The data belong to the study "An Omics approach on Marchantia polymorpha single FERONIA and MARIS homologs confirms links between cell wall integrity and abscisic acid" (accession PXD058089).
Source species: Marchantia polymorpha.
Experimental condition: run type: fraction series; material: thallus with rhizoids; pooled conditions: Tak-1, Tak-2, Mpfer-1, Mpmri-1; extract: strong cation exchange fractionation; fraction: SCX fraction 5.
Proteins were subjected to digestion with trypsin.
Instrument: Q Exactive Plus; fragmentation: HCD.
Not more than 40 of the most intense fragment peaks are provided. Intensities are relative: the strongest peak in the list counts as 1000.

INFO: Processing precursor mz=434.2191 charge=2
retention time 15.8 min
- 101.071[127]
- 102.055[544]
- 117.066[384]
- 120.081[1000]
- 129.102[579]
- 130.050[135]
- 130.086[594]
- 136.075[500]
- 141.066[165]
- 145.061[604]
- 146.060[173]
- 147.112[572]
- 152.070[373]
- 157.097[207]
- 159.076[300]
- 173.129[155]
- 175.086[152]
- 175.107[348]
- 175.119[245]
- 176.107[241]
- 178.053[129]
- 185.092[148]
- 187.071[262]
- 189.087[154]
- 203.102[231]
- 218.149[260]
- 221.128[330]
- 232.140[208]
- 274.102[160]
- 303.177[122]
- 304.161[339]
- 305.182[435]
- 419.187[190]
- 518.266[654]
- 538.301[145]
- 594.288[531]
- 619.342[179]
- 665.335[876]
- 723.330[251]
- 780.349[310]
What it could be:
* TTFSQAGR | 0.99
Modifications: none
Molecular formula: C36H58N12O13
Theoretical neutral mass: 866.4246 Da
Intensity explained: 31%
Cleavages seen: 5 of 7
Protein match: Uncharacterized protein (AXG93_2584s1480, A0A176VGN8)
Protein's organism: Marchantia polymorpha
Order not fixed by the main ion series: S4-Q5
Interpreted peaks: immonium Q at 101.071, immonium F at 120.081, a2 at 175.107, y1 at 175.119, b2-H2O at 185.092, b2 at 203.102, y2 at 232.140, y3 at 303.177, b4-H2O at 419.187, y5 at 518.266, y6 at 665.335